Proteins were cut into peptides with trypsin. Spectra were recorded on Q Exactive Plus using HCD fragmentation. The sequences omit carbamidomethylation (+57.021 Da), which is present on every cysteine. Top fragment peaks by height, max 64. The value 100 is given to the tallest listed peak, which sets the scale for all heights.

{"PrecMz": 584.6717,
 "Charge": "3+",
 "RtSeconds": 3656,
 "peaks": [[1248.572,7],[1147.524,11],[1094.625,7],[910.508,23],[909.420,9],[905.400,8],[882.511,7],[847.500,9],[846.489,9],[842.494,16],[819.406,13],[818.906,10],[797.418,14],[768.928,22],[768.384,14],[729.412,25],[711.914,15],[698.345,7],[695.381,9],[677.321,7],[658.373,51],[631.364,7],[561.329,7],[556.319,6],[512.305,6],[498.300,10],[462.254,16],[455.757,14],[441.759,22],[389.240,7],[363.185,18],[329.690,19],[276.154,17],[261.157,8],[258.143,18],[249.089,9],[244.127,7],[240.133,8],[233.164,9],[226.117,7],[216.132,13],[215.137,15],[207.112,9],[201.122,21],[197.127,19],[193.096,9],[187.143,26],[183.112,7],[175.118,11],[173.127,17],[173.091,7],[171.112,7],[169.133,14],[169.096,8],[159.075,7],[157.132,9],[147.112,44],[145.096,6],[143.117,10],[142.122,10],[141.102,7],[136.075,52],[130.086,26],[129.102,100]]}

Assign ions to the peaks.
[(147.112, "y1"), (276.154, "y2"), (363.185, "y3"), (462.254, "y4"), (561.329, "y5"), (658.373, "y6"), (329.690, "y6^2"), (729.412, "y7"), (842.494, "y8"), (711.914, "y13^2"), (768.928, "y14^2"), (216.132, "b2"), (698.345, "b6"), (797.418, "b7"), (910.508, "b8"), (455.757, "b8^2"), (512.305, "b9^2"), (1094.625, "b10"), (129.102, "y1-18"), (130.086, "y1-17"), (258.143, "y2-18"), (173.091, "y3-18^2"), (882.511, "a8"), (141.102, "int(AP-28)"), (169.096, "int(AP)"), (169.133, "int(PV-28)"), (197.127, "int(PV)")]

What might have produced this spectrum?
SKNPRDVIIAPVVSEK - high, 99%

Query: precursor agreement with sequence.
m/z calculated: 584.6720. Resulting error: -0.5 ppm.

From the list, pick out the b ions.
b2, b6, b7, b8, b9 and b10.

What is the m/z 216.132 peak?
mz=216.132; ion=b2; description=the first 2 residues (SK), charge 1+

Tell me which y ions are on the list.
y1, y2, y3, y4, y5, y6, y7, y8, y13 and y14.